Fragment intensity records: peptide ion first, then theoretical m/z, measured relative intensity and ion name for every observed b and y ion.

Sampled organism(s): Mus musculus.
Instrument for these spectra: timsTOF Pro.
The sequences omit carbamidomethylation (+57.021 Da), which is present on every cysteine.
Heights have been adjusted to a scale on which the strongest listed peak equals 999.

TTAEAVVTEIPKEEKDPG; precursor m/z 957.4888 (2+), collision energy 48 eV
> 416.214 = 473 [y4]
> 474.219 = 768 [b5]
> 545.257 = 673 [y5]
> 573.288 = 620 [b6]
> 672.356 = 641 [b7]
> 674.299 = 494 [y6]
> 773.404 = 862 [b8]
> 899.447 = 999 [y8]
> 902.447 = 547 [b9]
> 1012.531 = 463 [y9]
> 1015.531 = 431 [b10]

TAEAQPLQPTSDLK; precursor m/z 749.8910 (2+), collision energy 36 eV
> 302.135 = 440 [b3]
> 373.172 = 695 [b4]
> 375.224 = 527 [y3]
> 501.230 = 583 [b5]
> 563.304 = 424 [y5]
> 598.283 = 440 [b6]
> 660.356 = 655 [y6]
> 711.367 = 408 [b7]
> 788.415 = 512 [y7]
> 839.426 = 280 [b8]
> 901.499 = 431 [y8]
> 998.552 = 999 [y9]

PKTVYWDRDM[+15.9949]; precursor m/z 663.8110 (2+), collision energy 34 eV
> 327.203 = 672 [b3]
> 426.271 = 663 [b4]
> 437.181 = 599 [y3]
> 552.208 = 999 [y4]
> 589.334 = 745 [b5]
> 738.288 = 500 [y5]
> 775.414 = 318 [b6]
> 890.441 = 490 [b7]
> 901.351 = 263 [y6]
> 1000.419 = 390 [y7]
> 1046.542 = 381 [b8]
> 1101.467 = 936 [y8]

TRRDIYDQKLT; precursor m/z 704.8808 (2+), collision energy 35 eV
> 414.257 = 148 [b3]
> 489.303 = 999 [y4]
> 529.284 = 252 [b4]
> 604.330 = 346 [y5]
> 767.393 = 132 [y6]
> 805.432 = 406 [b6]
> 880.477 = 302 [y7]
> 920.458 = 752 [b7]
> 1048.517 = 241 [b8]

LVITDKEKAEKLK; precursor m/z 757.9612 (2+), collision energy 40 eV
> 326.244 = 733 [b3]
> 388.292 = 653 [y3]
> 427.292 = 773 [b4]
> 542.318 = 759 [b5]
> 588.372 = 999 [y5]
> 716.466 = 679 [y6]
> 799.456 = 559 [b7]
> 845.509 = 573 [y7]
> 927.551 = 666 [b8]
> 973.604 = 333 [y8]
> 1088.631 = 573 [y9]

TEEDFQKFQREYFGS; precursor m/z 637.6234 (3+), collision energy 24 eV
> 310.140 = 128 [y3]
> 360.140 = 215 [b3]
> 475.167 = 232 [b4]
> 577.262 = 261 [b9^2]
> 581.288 = 212 [y9^2]
> 602.246 = 145 [y5]
> 622.235 = 165 [b5]
> 655.312 = 26 [b10^2]
> 718.852 = 136 [y11^2]
> 719.833 = 154 [b11^2]
> 750.294 = 145 [b6]
> 758.347 = 157 [y6]
> 776.365 = 209 [y12^2]
> 801.365 = 322 [b12^2]
> 840.886 = 999 [y13^2]
> 874.899 = 285 [b13^2]
> 878.389 = 81 [b7]
> 886.405 = 61 [y7]
> 903.410 = 238 [b14^2]
> 905.408 = 192 [y14^2]
> 1033.474 = 131 [y8]

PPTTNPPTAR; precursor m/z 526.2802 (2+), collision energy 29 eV
> 296.160 = 458 [b3]
> 397.208 = 196 [b4]
> 444.257 = 360 [y4]
> 511.251 = 293 [b5]
> 541.309 = 999 [y5]
> 608.304 = 252 [b6]
> 655.352 = 252 [y6]
> 756.400 = 232 [y7]
> 806.404 = 263 [b8]
> 857.448 = 360 [y8]
> 877.441 = 293 [b9]
> 954.500 = 458 [y9]

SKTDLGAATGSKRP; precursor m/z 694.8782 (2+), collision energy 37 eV
> 317.182 = 607 [b3]
> 400.267 = 851 [y3]
> 432.209 = 594 [b4]
> 487.299 = 891 [y4]
> 544.320 = 904 [y5]
> 545.293 = 770 [b5]
> 602.314 = 837 [b6]
> 645.368 = 554 [y6]
> 673.352 = 607 [b7]
> 716.405 = 580 [y7]
> 787.442 = 999 [y8]
> 844.464 = 446 [y9]
> 845.436 = 810 [b9]
> 957.548 = 770 [y10]

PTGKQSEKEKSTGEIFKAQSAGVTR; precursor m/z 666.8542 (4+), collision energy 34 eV
> 384.224 = 509 [b4]
> 428.730 = 970 [b8^2]
> 432.257 = 98 [y4]
> 459.262 = 783 [y9^2]
> 503.294 = 754 [y5]
> 512.283 = 637 [b5]
> 557.299 = 705 [b10^2]
> 589.338 = 548 [y11^2]
> 590.326 = 343 [y6]
> 600.815 = 441 [b11^2]
> 653.859 = 598 [y12^2]
> 718.384 = 598 [y7]
> 728.357 = 264 [b7]
> 732.894 = 793 [y14^2]
> 744.370 = 500 [b14^2]
> 776.410 = 598 [y15^2]
> 789.421 = 999 [y8]
> 800.912 = 940 [b15^2]
> 840.457 = 656 [y16^2]
> 856.452 = 725 [b8]
> 874.447 = 196 [b16^2]
> 917.516 = 490 [y9]
> 969.026 = 460 [y18^2]
> 985.495 = 431 [b9]
> 1033.547 = 441 [y19^2]
> 1064.585 = 588 [y10]

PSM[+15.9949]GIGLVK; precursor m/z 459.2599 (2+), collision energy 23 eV
> 332.127 = 456 [b3]
> 502.233 = 445 [b5]
> 529.371 = 258 [y5]
> 559.254 = 115 [b6]
> 586.392 = 999 [y6]
> 672.339 = 77 [b7]
> 733.428 = 159 [y7]
> 771.407 = 648 [b8]
> 820.460 = 555 [y8]

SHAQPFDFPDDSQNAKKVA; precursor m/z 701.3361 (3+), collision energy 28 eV
> 296.135 = 306 [b3]
> 423.246 = 496 [y8^2]
> 424.194 = 469 [b4]
> 480.759 = 598 [y9^2]
> 586.799 = 673 [y11^2]
> 660.333 = 380 [y12^2]
> 668.315 = 612 [b6]
> 717.847 = 435 [y13^2]
> 783.342 = 333 [b7]
> 839.907 = 999 [y15^2]
> 845.484 = 129 [y8]
> 893.395 = 353 [b16^2]
> 903.936 = 591 [y16^2]
> 930.410 = 347 [b8]
> 939.455 = 374 [y17^2]
> 957.442 = 455 [b17^2]
> 960.511 = 184 [y9]

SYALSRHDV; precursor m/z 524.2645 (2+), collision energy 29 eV
> 322.140 = 222 [b3]
> 370.172 = 282 [y3]
> 435.224 = 145 [b4]
> 522.256 = 104 [b5]
> 526.273 = 165 [y4]
> 613.305 = 740 [y5]
> 678.357 = 464 [b6]
> 726.389 = 999 [y6]
> 797.426 = 858 [y7]
> 815.416 = 222 [b7]
> 960.490 = 256 [y8]

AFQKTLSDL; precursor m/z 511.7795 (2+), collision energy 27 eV
> 334.161 = 646 [y3]
> 347.171 = 680 [b3]
> 447.245 = 487 [y4]
> 548.293 = 546 [y5]
> 576.314 = 655 [b5]
> 676.388 = 252 [y6]
> 689.398 = 529 [b6]
> 776.430 = 386 [b7]
> 804.446 = 999 [y7]
> 891.457 = 395 [b8]
> 951.515 = 487 [y8]

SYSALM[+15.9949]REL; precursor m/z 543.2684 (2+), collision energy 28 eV
> 338.135 = 315 [b3]
> 417.246 = 287 [y3]
> 564.281 = 233 [y4]
> 669.291 = 178 [b6]
> 677.365 = 410 [y5]
> 748.402 = 664 [y6]
> 835.434 = 999 [y7]